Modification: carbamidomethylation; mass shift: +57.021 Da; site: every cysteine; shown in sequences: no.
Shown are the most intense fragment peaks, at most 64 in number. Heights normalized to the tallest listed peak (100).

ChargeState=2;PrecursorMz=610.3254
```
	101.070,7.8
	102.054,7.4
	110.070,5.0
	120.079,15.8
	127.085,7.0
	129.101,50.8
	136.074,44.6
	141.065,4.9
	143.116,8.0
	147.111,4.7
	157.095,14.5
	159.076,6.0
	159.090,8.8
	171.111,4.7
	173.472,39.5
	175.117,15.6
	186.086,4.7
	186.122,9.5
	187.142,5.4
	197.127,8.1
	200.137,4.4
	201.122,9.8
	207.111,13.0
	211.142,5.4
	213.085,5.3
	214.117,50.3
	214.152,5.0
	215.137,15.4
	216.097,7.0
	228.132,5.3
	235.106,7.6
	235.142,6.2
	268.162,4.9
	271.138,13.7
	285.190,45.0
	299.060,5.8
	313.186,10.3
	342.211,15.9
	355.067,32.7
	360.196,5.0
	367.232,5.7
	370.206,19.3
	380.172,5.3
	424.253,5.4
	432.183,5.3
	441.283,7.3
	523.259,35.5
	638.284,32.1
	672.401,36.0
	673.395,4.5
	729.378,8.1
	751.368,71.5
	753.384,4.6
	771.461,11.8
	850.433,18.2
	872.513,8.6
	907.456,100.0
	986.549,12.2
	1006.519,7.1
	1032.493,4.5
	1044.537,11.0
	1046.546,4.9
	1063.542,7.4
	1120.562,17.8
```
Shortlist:
1. VGGVGVIDYANR	99%
Molecular formula: C53H86N16O17; Calculated mass: 1218.6357 Da; Error: +0.5 ppm; Backbone bonds with an ion: 10 of 11; From protein: Tryptophan 2,3-dioxygenase (TDO2, A0A498NRY6); Residues: 1016-1027; Protein's organism: Labeo rohita; Order not shown by the fragments: A10-N11
Labelled peaks:
m/z 175.117: y1
m/z 360.196: y3
m/z 523.259: y4
m/z 638.284: y5
m/z 751.368: y6
m/z 850.433: y7
m/z 907.456: y8
m/z 1006.519: y9
m/z 1063.542: y10
m/z 1120.562: y11
m/z 157.095: b2
m/z 214.117: b3
m/z 313.186: b4
m/z 370.206: b5
m/z 129.101: a2
m/z 186.122: a3
m/z 285.190: a4
m/z 342.211: a5
m/z 186.086: internal AN
m/z 207.111: internal YA-28
m/z 235.106: internal YA
m/z 271.138: internal GGVG
m/z 136.074: Y immonium

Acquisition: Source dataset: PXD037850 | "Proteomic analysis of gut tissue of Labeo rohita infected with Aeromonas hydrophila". Taxonomy: Labeo rohita. Peptides were produced with trypsin as the protease. Spectra were acquired by HCD fragmentation; the instrument was Orbitrap Fusion.